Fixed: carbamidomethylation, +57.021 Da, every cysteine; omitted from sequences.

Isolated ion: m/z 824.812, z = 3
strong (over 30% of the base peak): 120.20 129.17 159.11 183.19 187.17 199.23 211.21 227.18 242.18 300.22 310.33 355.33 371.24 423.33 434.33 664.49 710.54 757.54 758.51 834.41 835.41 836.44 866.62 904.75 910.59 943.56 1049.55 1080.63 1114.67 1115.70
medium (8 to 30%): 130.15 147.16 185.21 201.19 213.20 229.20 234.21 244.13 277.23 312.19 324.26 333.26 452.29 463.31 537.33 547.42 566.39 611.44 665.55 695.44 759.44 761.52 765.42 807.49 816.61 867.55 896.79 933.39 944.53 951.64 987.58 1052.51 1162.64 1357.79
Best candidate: LLQPLVPILQNEGNWPLLTVSK, probability 99%
PTMs: none
Calculated monoisotopic mass: 2471.4152 Da
Cleavages seen: 15 of 21
Measured neutral mass: 2471.414 Da
Order taken from the database: L5-V6, N11-E12, G13-N14, P16-L17
Fragment matches: 757.54 = y7, 159.11 = imm W, 199.23 = a2, 758.51 = y7 iso1, 664.49 = b6, 434.33 = y4, 355.33 = b3, 227.18 = b2, 1115.70 = b10, 1114.67 = y10, 129.17 = y1-H2O, 943.56 = y8, 234.21 = y2, 452.29 = b4, 987.58 = b9, 665.55 = b6 iso1, 547.42 = y5, 147.16 = y1, 765.42 = b14++, 761.52 = b7, 333.26 = y3, 1357.79 = y12

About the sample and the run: Species of origin: Exaiptasia diaphana. Sample conditions: material: host tissue fraction (symbionts removed). Digestion: trypsin. The instrument in this experiment was Orbitrap Fusion Lumos; ions were fragmented by HCD. Low-resolution MS/MS; allow 0.5 m/z on fragment masses.